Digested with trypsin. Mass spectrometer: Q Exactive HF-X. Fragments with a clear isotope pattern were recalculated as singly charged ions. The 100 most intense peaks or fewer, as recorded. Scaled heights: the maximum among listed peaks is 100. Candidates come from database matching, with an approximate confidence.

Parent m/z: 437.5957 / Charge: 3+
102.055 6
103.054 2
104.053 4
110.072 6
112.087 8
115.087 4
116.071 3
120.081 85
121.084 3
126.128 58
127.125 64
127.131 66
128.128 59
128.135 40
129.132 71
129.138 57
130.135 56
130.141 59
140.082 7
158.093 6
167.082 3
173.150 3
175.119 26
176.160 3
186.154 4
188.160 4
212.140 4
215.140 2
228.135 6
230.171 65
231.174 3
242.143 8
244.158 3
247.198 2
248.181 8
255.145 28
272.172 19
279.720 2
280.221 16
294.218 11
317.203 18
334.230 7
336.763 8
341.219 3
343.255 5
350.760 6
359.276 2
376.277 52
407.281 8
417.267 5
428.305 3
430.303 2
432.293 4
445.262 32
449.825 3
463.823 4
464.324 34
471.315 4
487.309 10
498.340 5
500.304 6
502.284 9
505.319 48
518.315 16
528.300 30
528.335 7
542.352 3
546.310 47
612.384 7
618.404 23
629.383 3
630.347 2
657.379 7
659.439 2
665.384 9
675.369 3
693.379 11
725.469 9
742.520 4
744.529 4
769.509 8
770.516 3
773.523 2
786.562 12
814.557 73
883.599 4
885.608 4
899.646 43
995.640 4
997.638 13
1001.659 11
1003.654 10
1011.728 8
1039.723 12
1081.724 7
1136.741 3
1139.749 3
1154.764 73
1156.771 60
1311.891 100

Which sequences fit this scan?
[+229.1629]-SQTFLEK[+229.1629]
Certainty: 99%

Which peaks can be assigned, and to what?
mz,ion
376.277,y1
505.319,y2
618.404,y3
317.203,b1
445.262,b2
546.310,b3
693.379,b4
487.309,y2-H2O
244.158,y2-H2O++
528.300,b3-H2O
675.369,b4-H2O
417.267,a2
518.315,a3
665.384,a4
102.055,Imm-E
120.081,Imm-F
230.171,whole tag
126.128,reporter
127.125,reporter
127.131,reporter
128.128,reporter
128.135,reporter
129.132,reporter
129.138,reporter
130.135,reporter
130.141,reporter
121.084,Imm-F isotope
231.174,whole tag isotope

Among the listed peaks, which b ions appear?
b1, b2, b3 and b4.

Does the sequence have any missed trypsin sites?
Missed cleavages: none.

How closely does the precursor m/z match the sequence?
Calculated m/z: 437.5955; error: +0.4 ppm.

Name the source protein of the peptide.
Torsin-1A-interacting protein 1 (TOR1AIP1, Q5JTV8), residues 390 to 396.